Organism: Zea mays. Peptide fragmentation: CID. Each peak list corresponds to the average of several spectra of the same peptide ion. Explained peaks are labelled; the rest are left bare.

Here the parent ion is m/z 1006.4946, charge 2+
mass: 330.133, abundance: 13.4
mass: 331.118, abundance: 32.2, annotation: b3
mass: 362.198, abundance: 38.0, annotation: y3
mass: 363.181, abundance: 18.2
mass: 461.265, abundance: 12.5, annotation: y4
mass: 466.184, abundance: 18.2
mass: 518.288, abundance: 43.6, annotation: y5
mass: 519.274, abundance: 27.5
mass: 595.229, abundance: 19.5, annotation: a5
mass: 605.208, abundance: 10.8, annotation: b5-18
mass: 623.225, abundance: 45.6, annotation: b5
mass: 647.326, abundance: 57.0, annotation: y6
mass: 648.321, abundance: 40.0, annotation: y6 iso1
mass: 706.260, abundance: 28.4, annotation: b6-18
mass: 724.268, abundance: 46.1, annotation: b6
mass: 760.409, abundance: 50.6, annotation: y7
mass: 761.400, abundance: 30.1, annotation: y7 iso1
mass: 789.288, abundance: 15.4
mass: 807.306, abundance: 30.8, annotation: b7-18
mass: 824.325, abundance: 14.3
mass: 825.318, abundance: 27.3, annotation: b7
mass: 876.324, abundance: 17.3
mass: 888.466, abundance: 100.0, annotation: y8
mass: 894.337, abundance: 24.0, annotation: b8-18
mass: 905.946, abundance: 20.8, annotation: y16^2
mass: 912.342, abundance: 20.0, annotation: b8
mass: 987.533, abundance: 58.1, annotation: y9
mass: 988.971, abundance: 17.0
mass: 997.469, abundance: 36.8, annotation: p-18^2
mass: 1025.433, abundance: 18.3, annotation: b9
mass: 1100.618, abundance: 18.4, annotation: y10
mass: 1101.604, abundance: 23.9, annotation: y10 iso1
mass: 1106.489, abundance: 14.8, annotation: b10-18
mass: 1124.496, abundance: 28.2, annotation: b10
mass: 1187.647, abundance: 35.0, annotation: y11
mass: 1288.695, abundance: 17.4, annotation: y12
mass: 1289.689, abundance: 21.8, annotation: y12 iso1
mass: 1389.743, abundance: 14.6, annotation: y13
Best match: SNQ(deam)YETTSLVQIEGVNTK 0.55; SN(deam)QYETTSLVQIEGVNTK 0.45